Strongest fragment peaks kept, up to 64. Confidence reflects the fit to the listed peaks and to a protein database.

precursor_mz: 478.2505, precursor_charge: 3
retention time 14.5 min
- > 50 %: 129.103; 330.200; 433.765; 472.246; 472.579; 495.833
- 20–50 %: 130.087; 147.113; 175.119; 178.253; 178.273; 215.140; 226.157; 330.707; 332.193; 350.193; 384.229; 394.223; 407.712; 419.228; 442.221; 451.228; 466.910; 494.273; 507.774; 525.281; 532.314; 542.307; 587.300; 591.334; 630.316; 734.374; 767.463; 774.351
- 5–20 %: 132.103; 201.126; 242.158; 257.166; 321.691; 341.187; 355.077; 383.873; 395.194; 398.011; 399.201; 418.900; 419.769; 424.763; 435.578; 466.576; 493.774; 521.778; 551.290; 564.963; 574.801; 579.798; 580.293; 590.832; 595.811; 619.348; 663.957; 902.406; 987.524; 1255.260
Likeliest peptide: RTKPSEDSLSGQK
Estimated confidence: 0.99
Could also be: nothing close
Formula: C58H101N19O23; Error: -1.5 ppm; Matched intensity: 38%; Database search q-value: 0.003
Annotated peaks:
y1-H2O 129.103
y1-NH3 130.087
y1 147.113
b4++ 242.158
y3 332.193
b6-H2O++ 341.187
b6++ 350.193
b7-NH3++ 399.201
b7++ 407.712
y4 419.228
b8-H2O++ 442.221
b8++ 451.228
precursor-H2O+++ 472.246
precursor-NH3+++ 472.579
b9++ 507.774
y5 532.314
b10++ 551.290
b11++ 579.798
y6 619.348
y12-NH3++ 630.316
y7 734.374

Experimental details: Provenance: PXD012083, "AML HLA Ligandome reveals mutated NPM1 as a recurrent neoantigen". Taxon: Homo sapiens. The study profiles HLA class I and class II (HLA-DR) ligandomes of primary acute myeloid leukemia tumor samples and two AML cell lines to look for endogenous neoantigens from recurrent shared mutations such as NPM1. Thirteen patient PBMC samples were each measured three times with complementary acquisition methods on an Orbitrap Elite, and the cell lines were measured on a Fusion Lumos. Sample conditions: clinical group: acute myeloid leukemia; extract: HLA-bound peptides (immunoprecipitation). Take into account that no protease digestion was applied to these peptides. Fragmentation = HCD.